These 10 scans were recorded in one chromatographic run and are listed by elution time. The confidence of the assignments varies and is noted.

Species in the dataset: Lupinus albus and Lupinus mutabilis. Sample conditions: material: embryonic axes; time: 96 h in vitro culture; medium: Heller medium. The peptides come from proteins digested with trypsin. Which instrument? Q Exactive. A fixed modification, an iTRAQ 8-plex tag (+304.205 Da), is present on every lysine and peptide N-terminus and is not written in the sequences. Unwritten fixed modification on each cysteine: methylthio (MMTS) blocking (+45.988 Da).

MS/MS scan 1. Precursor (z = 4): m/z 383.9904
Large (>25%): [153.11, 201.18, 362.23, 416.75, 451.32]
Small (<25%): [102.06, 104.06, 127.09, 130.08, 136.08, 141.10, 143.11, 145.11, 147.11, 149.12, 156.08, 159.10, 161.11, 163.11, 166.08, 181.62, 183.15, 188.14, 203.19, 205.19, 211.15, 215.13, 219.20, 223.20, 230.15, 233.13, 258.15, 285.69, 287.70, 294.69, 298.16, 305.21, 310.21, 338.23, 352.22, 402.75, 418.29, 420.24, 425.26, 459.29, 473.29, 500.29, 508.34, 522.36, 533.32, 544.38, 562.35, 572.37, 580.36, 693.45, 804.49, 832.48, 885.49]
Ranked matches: none found

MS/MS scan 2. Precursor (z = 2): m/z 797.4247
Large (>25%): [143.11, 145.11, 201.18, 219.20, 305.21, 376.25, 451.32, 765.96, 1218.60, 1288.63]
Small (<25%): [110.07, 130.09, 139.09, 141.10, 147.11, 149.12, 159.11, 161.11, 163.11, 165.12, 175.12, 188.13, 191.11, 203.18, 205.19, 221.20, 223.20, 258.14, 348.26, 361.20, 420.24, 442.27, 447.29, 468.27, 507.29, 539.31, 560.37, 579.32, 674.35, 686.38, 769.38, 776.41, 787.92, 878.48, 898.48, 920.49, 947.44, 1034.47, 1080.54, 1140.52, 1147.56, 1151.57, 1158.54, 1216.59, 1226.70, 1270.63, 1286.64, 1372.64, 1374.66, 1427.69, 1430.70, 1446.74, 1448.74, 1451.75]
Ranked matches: {"AALSGSEPSDSIR": 0.85}
Modified residues: only the fixed ones
Explained intensity: 31%
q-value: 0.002
Peak identities: 175.12 = y1+ | 305.21 = whole tag | 348.26 = a1+ | 376.25 = b1+ | 447.29 = b2+ | 560.37 = b3+ | 674.35 = y6+ | 920.49 = b7+ | 947.44 = y9+ | 1034.47 = y10+ | 1147.56 = y11+ | 1218.60 = y12+ | 1288.63 = b11-H2O+

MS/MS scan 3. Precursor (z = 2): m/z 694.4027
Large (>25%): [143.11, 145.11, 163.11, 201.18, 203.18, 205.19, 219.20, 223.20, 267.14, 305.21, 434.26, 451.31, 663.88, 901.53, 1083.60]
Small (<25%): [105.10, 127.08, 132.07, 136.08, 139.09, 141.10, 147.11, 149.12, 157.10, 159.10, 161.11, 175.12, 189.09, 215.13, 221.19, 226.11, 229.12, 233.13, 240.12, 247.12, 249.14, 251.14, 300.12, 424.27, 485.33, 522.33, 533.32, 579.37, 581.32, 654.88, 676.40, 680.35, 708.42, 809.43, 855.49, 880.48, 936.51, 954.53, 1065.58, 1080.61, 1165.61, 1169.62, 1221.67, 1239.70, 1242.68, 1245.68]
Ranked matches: {"EVFEAGK": 0.90}
Modified residues: only the fixed ones
Explained intensity: 17%
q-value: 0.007
Peak identities: 305.21 = whole tag | 434.26 = b1+ | 451.31 = y1+ | 533.32 = b2+ | 579.37 = y3+ | 708.42 = y4+ | 809.43 = b4+ | 855.49 = y5+ | 880.48 = b5+

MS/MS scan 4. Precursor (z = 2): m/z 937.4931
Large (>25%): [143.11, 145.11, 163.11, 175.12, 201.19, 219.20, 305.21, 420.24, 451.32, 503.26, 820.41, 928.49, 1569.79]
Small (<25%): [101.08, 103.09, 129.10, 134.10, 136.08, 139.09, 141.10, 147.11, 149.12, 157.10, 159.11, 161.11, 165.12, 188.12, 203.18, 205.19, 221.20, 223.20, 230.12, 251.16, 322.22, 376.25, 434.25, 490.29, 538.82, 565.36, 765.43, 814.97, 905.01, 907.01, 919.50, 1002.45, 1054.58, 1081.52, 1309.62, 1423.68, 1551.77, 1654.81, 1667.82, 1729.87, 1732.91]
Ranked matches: {"NATNDFNLDNK": 0.55}
Peak identities: 305.21 = whole tag | 451.32 = y1+ | 490.29 = b2+ | 565.36 = y2+ | 820.41 = b5+ | 928.49 = p-H2O++ | 1054.58 = y6+ | 1081.52 = b7+ | 1309.62 = b9+ | 1423.68 = b10+

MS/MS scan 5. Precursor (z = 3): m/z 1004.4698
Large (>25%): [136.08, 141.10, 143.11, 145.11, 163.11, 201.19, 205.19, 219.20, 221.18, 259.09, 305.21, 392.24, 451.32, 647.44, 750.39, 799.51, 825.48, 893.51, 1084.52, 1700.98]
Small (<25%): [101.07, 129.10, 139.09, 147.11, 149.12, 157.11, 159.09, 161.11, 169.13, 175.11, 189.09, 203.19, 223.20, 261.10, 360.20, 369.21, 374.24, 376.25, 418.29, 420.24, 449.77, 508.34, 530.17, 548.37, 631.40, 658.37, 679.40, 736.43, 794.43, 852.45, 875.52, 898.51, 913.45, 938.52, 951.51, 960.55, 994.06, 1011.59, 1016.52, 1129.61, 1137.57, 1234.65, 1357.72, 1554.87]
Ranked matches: no confident match

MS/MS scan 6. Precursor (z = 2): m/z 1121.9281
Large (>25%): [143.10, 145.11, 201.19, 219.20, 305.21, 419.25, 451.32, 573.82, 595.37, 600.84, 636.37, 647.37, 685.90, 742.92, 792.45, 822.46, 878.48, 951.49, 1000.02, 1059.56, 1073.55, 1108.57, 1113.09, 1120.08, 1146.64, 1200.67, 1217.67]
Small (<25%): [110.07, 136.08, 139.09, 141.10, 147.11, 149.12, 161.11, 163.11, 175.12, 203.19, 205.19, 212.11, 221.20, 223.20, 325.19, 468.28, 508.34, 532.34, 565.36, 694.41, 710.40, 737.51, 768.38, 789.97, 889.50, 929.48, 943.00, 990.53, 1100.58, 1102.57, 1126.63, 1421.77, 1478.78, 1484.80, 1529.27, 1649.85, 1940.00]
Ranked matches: unknown

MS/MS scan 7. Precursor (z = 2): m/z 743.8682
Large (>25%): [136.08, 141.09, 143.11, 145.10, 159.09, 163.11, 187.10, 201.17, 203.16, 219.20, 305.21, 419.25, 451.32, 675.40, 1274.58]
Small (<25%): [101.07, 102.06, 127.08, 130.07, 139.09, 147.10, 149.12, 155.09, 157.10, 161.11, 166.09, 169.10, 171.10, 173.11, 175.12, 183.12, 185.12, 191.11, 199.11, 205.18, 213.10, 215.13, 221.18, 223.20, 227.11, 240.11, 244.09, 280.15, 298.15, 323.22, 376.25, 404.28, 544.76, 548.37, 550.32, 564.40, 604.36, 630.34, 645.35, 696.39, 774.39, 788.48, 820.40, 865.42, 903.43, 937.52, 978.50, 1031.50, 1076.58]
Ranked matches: unknown

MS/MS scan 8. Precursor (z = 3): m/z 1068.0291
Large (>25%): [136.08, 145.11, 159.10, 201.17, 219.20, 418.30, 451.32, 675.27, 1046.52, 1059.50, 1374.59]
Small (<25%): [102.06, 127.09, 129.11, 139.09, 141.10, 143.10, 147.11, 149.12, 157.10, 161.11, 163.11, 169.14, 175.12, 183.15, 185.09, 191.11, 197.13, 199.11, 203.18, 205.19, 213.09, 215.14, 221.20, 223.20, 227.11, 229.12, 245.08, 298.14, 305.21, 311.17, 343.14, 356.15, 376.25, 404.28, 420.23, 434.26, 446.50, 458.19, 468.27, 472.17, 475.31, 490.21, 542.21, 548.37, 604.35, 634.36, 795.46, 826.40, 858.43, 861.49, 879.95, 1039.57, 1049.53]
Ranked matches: not identified

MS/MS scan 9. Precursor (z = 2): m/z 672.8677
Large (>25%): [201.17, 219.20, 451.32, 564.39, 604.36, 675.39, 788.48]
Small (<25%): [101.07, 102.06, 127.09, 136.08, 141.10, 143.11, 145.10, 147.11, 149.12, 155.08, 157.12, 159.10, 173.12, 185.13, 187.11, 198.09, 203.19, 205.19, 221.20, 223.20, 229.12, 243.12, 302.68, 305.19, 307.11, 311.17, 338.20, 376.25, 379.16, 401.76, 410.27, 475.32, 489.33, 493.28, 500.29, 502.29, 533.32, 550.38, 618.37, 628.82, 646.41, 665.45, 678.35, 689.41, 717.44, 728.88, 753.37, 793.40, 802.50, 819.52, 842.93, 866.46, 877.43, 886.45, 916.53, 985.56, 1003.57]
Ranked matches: no reliable match

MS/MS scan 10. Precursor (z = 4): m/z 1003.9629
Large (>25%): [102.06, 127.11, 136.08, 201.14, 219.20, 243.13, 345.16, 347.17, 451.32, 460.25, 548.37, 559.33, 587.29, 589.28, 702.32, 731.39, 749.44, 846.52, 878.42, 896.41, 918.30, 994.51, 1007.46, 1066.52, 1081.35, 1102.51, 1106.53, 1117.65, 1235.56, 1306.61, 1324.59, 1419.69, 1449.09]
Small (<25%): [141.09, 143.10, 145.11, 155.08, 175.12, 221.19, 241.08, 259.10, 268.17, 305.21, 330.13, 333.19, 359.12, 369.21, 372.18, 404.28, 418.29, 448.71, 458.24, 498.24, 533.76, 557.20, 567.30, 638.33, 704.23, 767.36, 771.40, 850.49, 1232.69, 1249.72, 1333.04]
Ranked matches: no confident match